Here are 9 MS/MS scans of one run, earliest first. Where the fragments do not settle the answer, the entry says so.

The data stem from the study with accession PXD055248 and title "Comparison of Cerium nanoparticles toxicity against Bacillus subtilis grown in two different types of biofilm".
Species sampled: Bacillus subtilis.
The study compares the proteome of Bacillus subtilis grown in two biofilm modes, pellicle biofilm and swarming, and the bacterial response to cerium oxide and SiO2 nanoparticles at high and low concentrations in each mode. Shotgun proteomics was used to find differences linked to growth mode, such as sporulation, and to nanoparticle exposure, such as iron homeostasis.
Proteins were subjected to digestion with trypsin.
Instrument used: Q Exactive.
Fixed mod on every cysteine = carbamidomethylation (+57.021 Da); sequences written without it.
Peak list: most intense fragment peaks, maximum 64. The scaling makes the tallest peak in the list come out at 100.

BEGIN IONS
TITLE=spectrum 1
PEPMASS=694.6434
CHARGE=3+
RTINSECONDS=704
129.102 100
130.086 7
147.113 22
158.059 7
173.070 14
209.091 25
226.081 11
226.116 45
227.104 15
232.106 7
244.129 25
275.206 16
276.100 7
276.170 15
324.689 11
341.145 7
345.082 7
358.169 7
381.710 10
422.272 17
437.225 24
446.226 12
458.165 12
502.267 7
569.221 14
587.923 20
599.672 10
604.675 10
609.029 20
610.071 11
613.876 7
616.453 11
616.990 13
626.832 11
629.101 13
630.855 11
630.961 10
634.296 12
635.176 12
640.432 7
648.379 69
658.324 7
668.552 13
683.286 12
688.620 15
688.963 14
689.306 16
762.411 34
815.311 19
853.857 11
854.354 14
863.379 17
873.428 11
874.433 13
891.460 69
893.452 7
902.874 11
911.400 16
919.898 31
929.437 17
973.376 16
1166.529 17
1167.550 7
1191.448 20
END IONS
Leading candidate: DKNGGNNDTGW[Dioxidation]ENPEFKK
Assignment confidence: 0.90
Molecular formula: C87H128N26O34 | Monoisotopic mass: 2080.9086 Da | From protein: Oligopeptide-binding protein OppA (oppA, P24141) | Species: Bacillus subtilis | Neutral mass: 2080.908 Da
Interpreted peaks: {"y1": 147.113, "y2": 275.206, "y3": 422.272, "y5": 648.379, "y5^2+": 324.689, "y6": 762.411, "y6^2+": 381.710, "y7": 891.460, "y7^2+": 446.226, "y9": 1166.529, "y10^2+": 634.296, "y16^2+": 919.898, "b2": 244.129, "b3": 358.169, "b11": 1191.448, "y1-H2O": 129.102, "y1-NH3": 130.086, "y7-NH3": 874.433, "y7-H2O^2+": 437.225, "y15-H2O^2+": 853.857, "y15-NH3^2+": 854.354, "y16-NH3^2+": 911.400, "b2-H2O": 226.116, "b2-NH3": 227.104, "b3-NH3": 341.145, "b6-NH3": 569.221, "b7-NH3": 683.286, "parent-NH3^3+": 688.963, "int(FK)": 276.170, "int(PEFK)": 502.267}

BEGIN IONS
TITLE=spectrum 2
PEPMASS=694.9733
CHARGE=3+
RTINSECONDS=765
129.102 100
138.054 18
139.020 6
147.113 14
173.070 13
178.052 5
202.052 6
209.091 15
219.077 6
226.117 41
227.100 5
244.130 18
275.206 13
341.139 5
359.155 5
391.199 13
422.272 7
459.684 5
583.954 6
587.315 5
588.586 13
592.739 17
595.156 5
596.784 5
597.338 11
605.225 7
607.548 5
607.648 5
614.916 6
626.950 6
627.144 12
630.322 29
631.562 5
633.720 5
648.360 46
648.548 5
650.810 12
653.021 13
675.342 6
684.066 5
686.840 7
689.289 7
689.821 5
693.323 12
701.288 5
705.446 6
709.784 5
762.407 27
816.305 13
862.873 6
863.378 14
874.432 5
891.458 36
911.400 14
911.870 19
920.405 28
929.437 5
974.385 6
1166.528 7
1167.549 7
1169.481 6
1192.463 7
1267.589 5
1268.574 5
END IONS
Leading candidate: DKDGGNNDTGW[Dioxidation]ENPEFKK
Assignment confidence: 0.90
Molecular formula: C87H127N25O35 | Monoisotopic mass: 2081.8926 Da | From protein: Oligopeptide ABC transporter periplasmic oligopeptide-binding protein OppA (oppA, A0A165B611) | Species: Bacillus subtilis | Neutral mass: 2081.898 Da
Interpreted peaks: {"y1": 147.113, "y2": 275.206, "y3": 422.272, "y5": 648.360, "y6": 762.407, "y7": 891.458, "y9": 1166.528, "y10": 1267.589, "y15^2+": 862.873, "y16^2+": 920.405, "b2": 244.130, "b3": 359.155, "b7": 701.288, "b8": 816.305, "b10": 974.385, "b11": 1192.463, "y1-H2O": 129.102, "y7-NH3": 874.432, "y16-H2O^2+": 911.400, "y16-NH3^2+": 911.870, "b2-H2O": 226.117, "b2-NH3": 227.100, "parent-NH3^3+": 689.289}

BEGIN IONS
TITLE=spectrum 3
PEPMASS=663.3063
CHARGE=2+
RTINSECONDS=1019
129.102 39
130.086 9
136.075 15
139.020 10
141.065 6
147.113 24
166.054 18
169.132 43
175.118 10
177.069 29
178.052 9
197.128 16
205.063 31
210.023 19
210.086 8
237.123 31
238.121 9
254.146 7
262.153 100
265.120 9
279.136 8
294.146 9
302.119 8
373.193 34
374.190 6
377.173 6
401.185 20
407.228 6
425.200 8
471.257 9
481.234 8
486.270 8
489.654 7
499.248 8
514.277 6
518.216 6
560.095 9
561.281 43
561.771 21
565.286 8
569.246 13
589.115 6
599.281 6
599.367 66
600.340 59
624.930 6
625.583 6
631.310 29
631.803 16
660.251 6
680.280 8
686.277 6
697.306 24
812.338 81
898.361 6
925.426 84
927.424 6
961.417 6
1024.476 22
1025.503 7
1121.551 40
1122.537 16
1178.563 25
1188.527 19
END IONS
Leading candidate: M[Oxidation]GPVIDQGSYDK
Assignment confidence: 0.99
Molecular formula: C56H88N14O21S | Monoisotopic mass: 1324.5969 Da | From protein: 1-pyrroline-5-carboxylate dehydrogenase 2 (putC, P94391) | Species: Bacillus subtilis | Neutral mass: 1324.598 Da | Cleavage: one end was not made by the enzyme
Interpreted peaks: {"y1": 147.113, "y3": 425.200, "y5": 569.246, "y6": 697.306, "y7": 812.338, "y8": 925.426, "y9": 1024.476, "y10": 1121.551, "y10^2+": 561.281, "y11": 1178.563, "b2": 205.063, "b3": 302.119, "b4": 401.185, "b5": 514.277, "y1-H2O": 129.102, "y1-NH3": 130.086, "y6-NH3": 680.280, "b2-CH4SO": 141.065, "a2": 177.069, "a5": 486.270, "imm(Y)": 136.075}

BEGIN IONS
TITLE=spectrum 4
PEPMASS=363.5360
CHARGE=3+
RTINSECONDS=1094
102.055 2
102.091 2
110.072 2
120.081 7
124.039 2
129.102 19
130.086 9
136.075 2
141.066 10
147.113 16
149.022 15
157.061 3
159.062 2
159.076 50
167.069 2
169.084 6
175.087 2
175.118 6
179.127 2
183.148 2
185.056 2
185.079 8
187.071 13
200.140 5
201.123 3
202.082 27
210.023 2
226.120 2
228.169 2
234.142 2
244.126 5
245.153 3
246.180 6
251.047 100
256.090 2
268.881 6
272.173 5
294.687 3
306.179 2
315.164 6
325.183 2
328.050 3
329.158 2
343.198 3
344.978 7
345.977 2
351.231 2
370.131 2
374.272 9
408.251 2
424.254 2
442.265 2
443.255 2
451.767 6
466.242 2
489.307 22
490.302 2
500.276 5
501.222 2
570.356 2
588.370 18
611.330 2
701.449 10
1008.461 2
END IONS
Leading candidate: DASNLVN[Deamidated]KVK
Assignment confidence: 0.99
Molecular formula: C46H81N13O17 | Monoisotopic mass: 1087.5873 Da | From protein: Alkyl hydroperoxide reductase C (ahpC, P80239) | Species: Bacillus subtilis | Neutral mass: 1087.586 Da
Interpreted peaks: {"y1": 147.113, "y2": 246.180, "y3": 374.272, "y4": 489.307, "y4^2+": 245.153, "y5": 588.370, "y5^2+": 294.687, "y6": 701.449, "y6^2+": 351.231, "y7^2+": 408.251, "y8^2+": 451.767, "b2": 187.071, "b5": 501.222, "y1-H2O": 129.102, "y1-NH3": 130.086, "y2-H2O": 228.169, "y3-NH3^2+": 179.127, "y8-NH3^2+": 443.255, "b3-H2O": 256.090, "b4-H2O": 370.131, "a2": 159.076, "int(SNL)": 315.164, "int(VN[Deamidated]K)": 343.198, "int(VN[Deamidated]KV)": 442.265}

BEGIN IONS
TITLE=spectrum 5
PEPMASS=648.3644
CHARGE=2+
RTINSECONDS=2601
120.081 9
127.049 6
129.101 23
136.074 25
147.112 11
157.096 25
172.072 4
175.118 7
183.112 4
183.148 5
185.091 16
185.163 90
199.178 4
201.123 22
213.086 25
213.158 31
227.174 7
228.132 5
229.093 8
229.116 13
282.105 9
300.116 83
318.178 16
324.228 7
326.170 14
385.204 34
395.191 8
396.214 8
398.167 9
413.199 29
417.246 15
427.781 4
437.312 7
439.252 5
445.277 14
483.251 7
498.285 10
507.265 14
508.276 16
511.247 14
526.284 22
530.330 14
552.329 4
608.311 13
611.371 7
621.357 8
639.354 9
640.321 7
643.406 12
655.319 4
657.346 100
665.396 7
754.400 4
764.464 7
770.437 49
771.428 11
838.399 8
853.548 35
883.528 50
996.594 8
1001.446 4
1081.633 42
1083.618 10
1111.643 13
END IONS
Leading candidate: SPN[Deamidated]ILLPDANLK
Assignment confidence: 0.99
Molecular formula: C58H98N14O19 | Monoisotopic mass: 1294.7133 Da | From protein: Putative aldehyde dehydrogenase DhaS (dhaS, O34660) | Species: Bacillus subtilis | Neutral mass: 1294.714 Da
Interpreted peaks: {"y1": 147.112, "y4": 445.277, "y6": 657.346, "y7": 770.437, "y8": 883.528, "y9": 996.594, "y10": 1111.643, "b2": 185.091, "b3": 300.116, "b4": 413.199, "b5": 526.284, "y1-H2O": 129.101, "y6-NH3": 640.321, "b3-H2O": 282.105, "b4-H2O": 395.191, "b5-H2O": 508.276, "b6-H2O": 621.357, "a2": 157.096, "a4": 385.204, "parent-H2O^2+": 639.354, "int(IL-CO)": 199.178, "int(N[Deamidated]I-CO)": 201.123, "int(PN[Deamidated])": 213.086, "int(IL)": 227.174, "int(NL)": 228.132, "int(N[Deamidated]I)": 229.116, "int(LLP)": 324.228, "int(PN[Deamidated]I)": 326.170, "int(PDAN)": 398.167, "int(ILLP)": 437.312, "int(PN[Deamidated]IL)": 439.252, "int(PDANL)": 511.247}

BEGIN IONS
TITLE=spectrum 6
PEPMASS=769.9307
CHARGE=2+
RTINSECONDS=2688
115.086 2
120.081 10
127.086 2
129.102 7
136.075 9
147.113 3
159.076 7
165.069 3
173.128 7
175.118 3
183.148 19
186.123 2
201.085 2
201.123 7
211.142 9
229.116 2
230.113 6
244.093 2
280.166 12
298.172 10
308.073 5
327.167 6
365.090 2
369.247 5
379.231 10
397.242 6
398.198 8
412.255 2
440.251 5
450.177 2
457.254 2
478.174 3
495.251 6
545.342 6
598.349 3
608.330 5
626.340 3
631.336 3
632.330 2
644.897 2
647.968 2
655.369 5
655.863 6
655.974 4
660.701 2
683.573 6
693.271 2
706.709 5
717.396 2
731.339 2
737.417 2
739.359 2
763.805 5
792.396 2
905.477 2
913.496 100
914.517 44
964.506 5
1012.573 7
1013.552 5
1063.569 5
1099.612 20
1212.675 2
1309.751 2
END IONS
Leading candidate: TGAPISVPVGDVTLGR
Assignment confidence: 0.99
Molecular formula: C67H115N19O22 | Monoisotopic mass: 1537.8464 Da | From protein: ATP synthase subunit beta (atpD, P37809) | Species: Bacillus subtilis | Neutral mass: 1537.847 Da | Cleavage: one end was not made by the enzyme
Interpreted peaks: {"y1": 175.118, "y5": 545.342, "y7": 717.396, "y9": 913.496, "y9^2+": 457.254, "y10": 1012.573, "y11": 1099.612, "y12": 1212.675, "y13": 1309.751, "y13^2+": 655.369, "b2": 159.076, "b3": 230.113, "b4": 327.167, "b5": 440.251, "b7": 626.340, "y12-NH3^2+": 598.349, "b7-H2O": 608.330, "a5": 412.255, "int(IS-CO)": 173.128, "int(PI-CO)": 183.148, "int(IS)": 201.123, "int(PI)": 211.142, "int(PIS-H2O)": 280.166, "int(PIS)": 298.172, "int(PISV)": 397.242}

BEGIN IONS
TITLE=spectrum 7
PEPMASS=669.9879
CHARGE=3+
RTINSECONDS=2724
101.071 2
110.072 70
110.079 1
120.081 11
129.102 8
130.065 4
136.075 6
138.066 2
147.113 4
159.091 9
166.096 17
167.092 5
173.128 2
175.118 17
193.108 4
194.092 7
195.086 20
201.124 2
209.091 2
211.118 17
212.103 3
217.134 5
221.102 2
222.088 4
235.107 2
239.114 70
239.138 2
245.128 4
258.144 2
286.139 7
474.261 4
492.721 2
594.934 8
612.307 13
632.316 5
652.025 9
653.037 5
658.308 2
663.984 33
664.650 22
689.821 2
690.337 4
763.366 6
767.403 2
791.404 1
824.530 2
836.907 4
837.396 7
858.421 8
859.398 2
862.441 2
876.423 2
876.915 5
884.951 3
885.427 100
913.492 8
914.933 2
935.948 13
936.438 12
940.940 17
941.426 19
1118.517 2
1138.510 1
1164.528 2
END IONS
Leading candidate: HTPFFSNYRPQ[Deamidated]FYFR
Assignment confidence: 0.95
Molecular formula: C98H126N24O23 | Monoisotopic mass: 2006.9428 Da | From protein: Elongation factor Tu (tuf, P33166) | Species: Bacillus subtilis | Neutral mass: 2006.942 Da
Interpreted peaks: {"y1": 175.118, "y4": 632.316, "y6": 858.421, "y10^2+": 689.821, "y11^2+": 763.366, "y12^2+": 836.907, "y13^2+": 885.427, "y14^2+": 935.948, "b2": 239.114, "y13-H2O^2+": 876.423, "y13-NH3^2+": 876.915, "b2-H2O": 221.102, "a2": 211.118, "parent-H2O^3+": 663.984, "int(PF-CO)": 217.134, "int(FS)": 235.107, "int(PF)": 245.128, "imm(H)": 110.072, "imm(F)": 120.081, "imm(Y)": 136.075}

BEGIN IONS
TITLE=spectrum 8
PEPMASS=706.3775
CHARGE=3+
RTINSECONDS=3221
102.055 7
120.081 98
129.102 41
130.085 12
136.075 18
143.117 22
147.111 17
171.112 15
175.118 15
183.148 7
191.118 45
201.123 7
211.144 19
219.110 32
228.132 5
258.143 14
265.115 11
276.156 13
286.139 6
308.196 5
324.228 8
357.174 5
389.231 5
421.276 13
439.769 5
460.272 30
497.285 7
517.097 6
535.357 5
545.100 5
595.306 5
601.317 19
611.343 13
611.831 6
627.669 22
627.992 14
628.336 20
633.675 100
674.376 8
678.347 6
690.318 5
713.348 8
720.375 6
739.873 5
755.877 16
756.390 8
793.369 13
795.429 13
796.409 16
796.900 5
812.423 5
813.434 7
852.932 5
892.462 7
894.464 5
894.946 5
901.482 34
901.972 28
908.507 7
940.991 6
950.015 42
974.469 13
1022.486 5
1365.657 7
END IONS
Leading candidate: FAPPLIISKEDLDW[Dioxidation]AIEK
Assignment confidence: 0.90
Molecular formula: C99H153N21O30 | Monoisotopic mass: 2116.1092 Da | From protein: Ornithine aminotransferase (rocD, P38021) | Species: Bacillus subtilis | Neutral mass: 2116.111 Da
Interpreted peaks: {"y1": 147.111, "y2": 276.156, "y4": 460.272, "y5": 678.347, "y6": 793.369, "y11": 1365.657, "y12^2+": 739.873, "y13^2+": 796.409, "y15^2+": 901.482, "y16^2+": 950.015, "y16^3+": 633.675, "b2": 219.110, "y1-H2O": 129.102, "y1-NH3": 130.085, "y2-H2O": 258.143, "y15-H2O^2+": 892.462, "y16-H2O^2+": 940.991, "a2": 191.118, "int(PL-CO)": 183.148, "int(IS)": 201.123, "int(PL)": 211.144, "int(PPL)": 308.196, "int(PLI)": 324.228, "imm(E)": 102.055, "imm(F)": 120.081}

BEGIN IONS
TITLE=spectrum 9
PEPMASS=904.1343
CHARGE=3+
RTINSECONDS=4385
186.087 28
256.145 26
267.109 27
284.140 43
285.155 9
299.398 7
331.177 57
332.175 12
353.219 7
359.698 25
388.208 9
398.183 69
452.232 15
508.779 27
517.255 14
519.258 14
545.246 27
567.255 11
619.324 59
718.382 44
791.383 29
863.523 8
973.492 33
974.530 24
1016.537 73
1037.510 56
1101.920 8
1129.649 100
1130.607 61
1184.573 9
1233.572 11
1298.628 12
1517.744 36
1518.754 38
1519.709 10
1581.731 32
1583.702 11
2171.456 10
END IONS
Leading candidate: HEPVGVVGQIIPWNFPLLM[Oxidation]AMW[Dioxidation]K
Assignment confidence: 0.50
Close rivals: HEPVGVVGQIIPWNFPLLM[Oxidation]AM[Dioxidation]WK (0.35)
From protein: Putative aldehyde dehydrogenase DhaS (dhaS, O34660) | Species: Bacillus subtilis | Neutral mass: 2709.381 Da
Interpreted peaks under the best match: {"y4": 567.255, "y8": 1037.510, "y8^2+": 519.258, "y9": 1184.573, "y10": 1298.628, "y12": 1581.731, "y12^2+": 791.383, "b2": 267.109, "b6": 619.324, "b7": 718.382, "b7^2+": 359.698, "b8^2+": 388.208, "b9^2+": 452.232, "b10": 1016.537, "b10^2+": 508.779, "b11": 1129.649, "int(GQ)": 186.087, "int(PW-CO)": 256.145, "int(PW)": 284.140, "int(VGQ)": 285.155, "int(PVGV)": 353.219, "int(PWN)": 398.183, "int(PWNF)": 545.246}